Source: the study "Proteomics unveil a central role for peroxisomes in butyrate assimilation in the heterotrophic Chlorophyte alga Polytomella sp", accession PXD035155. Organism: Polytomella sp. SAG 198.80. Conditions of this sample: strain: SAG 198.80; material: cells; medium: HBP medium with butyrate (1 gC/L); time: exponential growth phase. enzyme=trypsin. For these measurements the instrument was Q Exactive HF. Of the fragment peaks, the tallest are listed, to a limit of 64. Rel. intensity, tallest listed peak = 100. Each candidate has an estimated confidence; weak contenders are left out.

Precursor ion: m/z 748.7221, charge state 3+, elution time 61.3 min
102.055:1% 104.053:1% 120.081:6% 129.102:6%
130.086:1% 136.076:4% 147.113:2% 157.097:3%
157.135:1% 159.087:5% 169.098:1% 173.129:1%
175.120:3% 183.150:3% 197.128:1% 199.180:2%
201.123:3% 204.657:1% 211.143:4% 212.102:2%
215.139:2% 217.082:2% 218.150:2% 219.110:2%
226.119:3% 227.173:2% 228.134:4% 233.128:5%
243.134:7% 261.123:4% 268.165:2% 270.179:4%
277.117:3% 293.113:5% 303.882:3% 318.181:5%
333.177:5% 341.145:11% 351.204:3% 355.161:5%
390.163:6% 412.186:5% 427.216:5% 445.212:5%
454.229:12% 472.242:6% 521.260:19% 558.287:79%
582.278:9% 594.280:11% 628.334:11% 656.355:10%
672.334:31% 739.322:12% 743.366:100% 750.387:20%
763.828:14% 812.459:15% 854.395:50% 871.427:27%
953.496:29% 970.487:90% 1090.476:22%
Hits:
  GVLSEAALAFESVVQANPQDAK	99%
Calculated mass: 2243.1434 Da
Matched intensity: 66%
Bond coverage: 12 of 21
Observed mass: 2243.144 Da
Matched peaks:
imm. E	102.06
imm. F	120.08
a2	129.10
y1-NH3	130.09
y1	147.11
b2	157.10
y2-NH3	201.12
internal NP	212.10
internal SE	217.08
y2	218.15
internal PQ	226.12
internal VQ	228.13
b3	270.18
internal FE	277.12
y3	333.18
internal PQD	341.15
internal PQDA	412.19
y8-H2O++	427.22
y5	558.29
b7	628.33
y6	672.33
y7	743.37
b9	812.46
y8-NH3	854.40
y8	871.43
y9	970.49